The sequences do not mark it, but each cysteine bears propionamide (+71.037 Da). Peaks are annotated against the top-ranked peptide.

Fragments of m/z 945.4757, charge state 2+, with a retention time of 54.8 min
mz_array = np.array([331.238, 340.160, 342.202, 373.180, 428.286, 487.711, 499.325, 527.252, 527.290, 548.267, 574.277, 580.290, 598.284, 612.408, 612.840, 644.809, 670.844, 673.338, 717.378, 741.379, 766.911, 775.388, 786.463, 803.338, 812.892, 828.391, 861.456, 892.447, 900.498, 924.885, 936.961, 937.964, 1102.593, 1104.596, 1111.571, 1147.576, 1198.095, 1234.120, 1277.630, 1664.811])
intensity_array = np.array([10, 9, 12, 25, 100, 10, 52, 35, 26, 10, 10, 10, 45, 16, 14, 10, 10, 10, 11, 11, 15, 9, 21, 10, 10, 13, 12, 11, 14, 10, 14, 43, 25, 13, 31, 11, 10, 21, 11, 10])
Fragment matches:
- y3, 331.238
- b3, 342.202
- y4, 428.286
- y5, 499.325
- b5, 527.290
- y6, 612.408
- y12-H2O++, 673.338
- y7, 786.463
- y8, 900.498
- precursor-NH3++, 936.961
- y10, 1102.593
First choice: (+27.99)-IISNASCTTNCLAPLAK
Certainty: 85%
Next best: anything else - 15%
Modified residues: formylation on the N-terminus; Theoretical neutral mass: 1888.9387 Da; Mass error: -1.0 ppm; Share of listed intensity explained: 40%; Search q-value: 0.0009; Source protein: Glyceraldehyde-3-phosphate dehydrogenase (GAPDH, P04406); Location: 146-162

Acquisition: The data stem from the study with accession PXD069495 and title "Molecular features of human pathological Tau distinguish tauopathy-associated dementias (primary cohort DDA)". In terms of species, the sample is from Homo sapiens. Experimental condition: material: cerebral cortex; clinical group: chronic traumatic encephalopathy; extract: sarkosyl-insoluble fraction. Cleavage enzyme: trypsin. Instrument used: timsTOF Pro.